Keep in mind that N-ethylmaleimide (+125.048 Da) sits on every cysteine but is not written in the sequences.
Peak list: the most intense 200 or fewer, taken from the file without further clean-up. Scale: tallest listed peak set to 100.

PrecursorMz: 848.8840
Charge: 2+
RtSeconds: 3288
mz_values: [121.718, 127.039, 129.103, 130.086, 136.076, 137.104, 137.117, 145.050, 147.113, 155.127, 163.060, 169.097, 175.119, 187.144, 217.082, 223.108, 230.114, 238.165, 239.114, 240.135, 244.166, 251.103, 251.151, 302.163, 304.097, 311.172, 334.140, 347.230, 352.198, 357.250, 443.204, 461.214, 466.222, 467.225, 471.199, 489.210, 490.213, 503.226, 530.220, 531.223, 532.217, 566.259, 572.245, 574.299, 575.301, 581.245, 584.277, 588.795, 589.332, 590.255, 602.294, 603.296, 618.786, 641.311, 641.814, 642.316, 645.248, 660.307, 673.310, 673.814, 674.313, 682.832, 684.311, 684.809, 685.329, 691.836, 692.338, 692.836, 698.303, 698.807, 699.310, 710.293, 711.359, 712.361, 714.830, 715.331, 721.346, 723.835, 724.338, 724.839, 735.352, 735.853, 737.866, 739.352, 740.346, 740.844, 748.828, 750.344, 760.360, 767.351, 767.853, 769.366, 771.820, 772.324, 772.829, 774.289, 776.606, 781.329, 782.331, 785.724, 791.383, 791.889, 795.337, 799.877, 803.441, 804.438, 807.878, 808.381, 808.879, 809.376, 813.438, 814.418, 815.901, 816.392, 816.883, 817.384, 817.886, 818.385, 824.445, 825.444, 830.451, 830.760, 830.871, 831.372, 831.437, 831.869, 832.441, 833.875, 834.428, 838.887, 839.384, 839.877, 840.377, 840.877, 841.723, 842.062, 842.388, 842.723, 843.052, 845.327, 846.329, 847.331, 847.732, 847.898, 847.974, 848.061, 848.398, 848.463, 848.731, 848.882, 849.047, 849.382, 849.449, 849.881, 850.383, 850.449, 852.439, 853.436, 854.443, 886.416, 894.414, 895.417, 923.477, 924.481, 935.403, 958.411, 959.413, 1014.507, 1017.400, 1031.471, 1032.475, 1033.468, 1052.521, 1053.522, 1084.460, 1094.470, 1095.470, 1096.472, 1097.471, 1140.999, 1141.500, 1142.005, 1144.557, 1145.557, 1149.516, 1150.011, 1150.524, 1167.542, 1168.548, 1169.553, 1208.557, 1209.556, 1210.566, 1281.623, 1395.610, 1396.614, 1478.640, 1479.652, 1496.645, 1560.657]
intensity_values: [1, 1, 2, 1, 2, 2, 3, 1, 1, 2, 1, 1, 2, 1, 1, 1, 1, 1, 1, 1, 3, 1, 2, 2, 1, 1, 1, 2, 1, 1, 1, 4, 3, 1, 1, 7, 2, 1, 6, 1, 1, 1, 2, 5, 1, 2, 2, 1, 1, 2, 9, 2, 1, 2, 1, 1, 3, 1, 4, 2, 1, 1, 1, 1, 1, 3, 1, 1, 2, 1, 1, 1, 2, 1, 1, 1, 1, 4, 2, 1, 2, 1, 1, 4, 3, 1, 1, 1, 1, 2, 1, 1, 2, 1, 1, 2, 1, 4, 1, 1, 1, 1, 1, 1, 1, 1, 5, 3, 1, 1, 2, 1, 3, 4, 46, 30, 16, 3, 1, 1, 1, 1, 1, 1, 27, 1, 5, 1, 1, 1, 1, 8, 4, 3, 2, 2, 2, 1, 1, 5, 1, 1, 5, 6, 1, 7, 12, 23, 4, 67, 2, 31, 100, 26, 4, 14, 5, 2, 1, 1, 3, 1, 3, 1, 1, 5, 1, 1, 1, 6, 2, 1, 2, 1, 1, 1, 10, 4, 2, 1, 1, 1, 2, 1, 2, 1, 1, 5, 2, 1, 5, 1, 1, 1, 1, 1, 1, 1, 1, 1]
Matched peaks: y1 +K[Label:13C(6)15N(2)] 155.127; y2 +M[Oxidation] 302.163; y3 +C 530.220; y4 +D 645.248; y5 +E 774.289; y6 +A 845.327; y7 +L 958.411; y8 +H 1095.470; y9 +L 1208.557; y10++ +H 673.310; y11++ +T 723.835; y12++ +S 767.351; b2 +YS 251.103; b4 +TH 489.210; b5 +L 602.294; b6 +H 739.352; b7 +L 852.439; b8 +A 923.477; b9 +E 1052.521; b10 +D 1167.542; b10++ 584.277; b11 +C 1395.610; b11++ 698.303; b12++ +M[Oxidation] 771.820; y1-H2O 137.117; y2-CH4SO 238.165; y3-CH4SO 466.222; y4-CH4SO 581.245; y5-CH4SO 710.293; y6-CH4SO 781.329; y7-CH4SO 894.414; y8-CH4SO 1031.471; y9-CH4SO 1144.557; y10-CH4SO 1281.623; y10-CH4SO++ 641.311; y11-CH4SO++ 691.836; y11-H2O++ 714.830; y12-CH4SO++ 735.352; b3-H2O 334.140; b4-H2O 471.199; b6-H2O 721.346; b7-H2O 834.428; b12-CH4SO 1478.640; a2 223.108; a4 461.214; a5 574.299; a6 711.359; a7 824.445; parent-CH4SO++ 816.883; parent-H2O++ 839.877; parent++ 848.882; internal THL 352.198; Y immonium 136.076; y3-CH4SO 13C 467.225; b4 13C 490.213; y3 13C 531.223; a5 13C 575.301; b5 13C 603.296; y10-CH4SO++ 13C 641.814; y10-CH4SO++ 13C2 642.316; y10++ 13C 673.814; y10++ 13C2 674.313; y11-CH4SO++ 13C 692.338; y11-CH4SO++ 13C2 692.836; b11++ 13C 698.807; b11++ 13C2 699.310; a6 13C 712.361; y11-H2O++ 13C 715.331; y11++ 13C 724.338; y11++ 13C2 724.839; y12-CH4SO++ 13C 735.853; y12++ 13C 767.853; b12++ 13C 772.324; b12++ 13C2 772.829; y6-CH4SO 13C 782.331; parent-CH4SO++ 13C 817.384; parent-CH4SO++ 13C2 817.886; parent-CH4SO++ 13C3 818.385; a7 13C 825.444; parent-H2O++ 13C 840.377; parent-H2O++ 13C2 840.877; y6 13C 846.329; y6 13C2 847.331; parent++ 13C 849.382; parent++ 13C2 849.881; parent++ 13C3 850.383; b7 13C 853.436; b7 13C2 854.443; y7-CH4SO 13C 895.417; b8 13C 924.481; y7 13C 959.413; y8-CH4SO 13C 1032.475; b9 13C 1053.522; y8 13C 1096.472; y8 13C2 1097.471; y9-CH4SO 13C 1145.557; b10 13C 1168.548; b10 13C2 1169.553; y9 13C 1209.556; y9 13C2 1210.566; b11 13C 1396.614; b12-CH4SO 13C 1479.652
Top candidate: YSTHLHLAEDCM[Oxidation]K[Label:13C(6)15N(2)] (99%)
PTMs: oxidation on M12 and a heavy SILAC label on K13 | Chemical formula: C66[13C]6H109N17[15N]2O24S2 | Monoisotopic mass: 1695.7476 Da | Error: +3.4 ppm | Bonds covered: 12 of 12 | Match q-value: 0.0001 | From protein: Protein ROP (Rop, Q07327) | Location: 353-365 | Neutral mass: 1695.753 Da | Order not shown by the fragments: none

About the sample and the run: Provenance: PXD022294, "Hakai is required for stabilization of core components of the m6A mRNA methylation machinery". The sample comes from Drosophila melanogaster. Sample conditions: strain: S2R+; material: cells; silac mix: Hakai knockdown (heavy) vs lacZ control knockdown (light), forward. The sample was digested using trypsin. Instrument = Q Exactive Plus; fragmentation = HCD.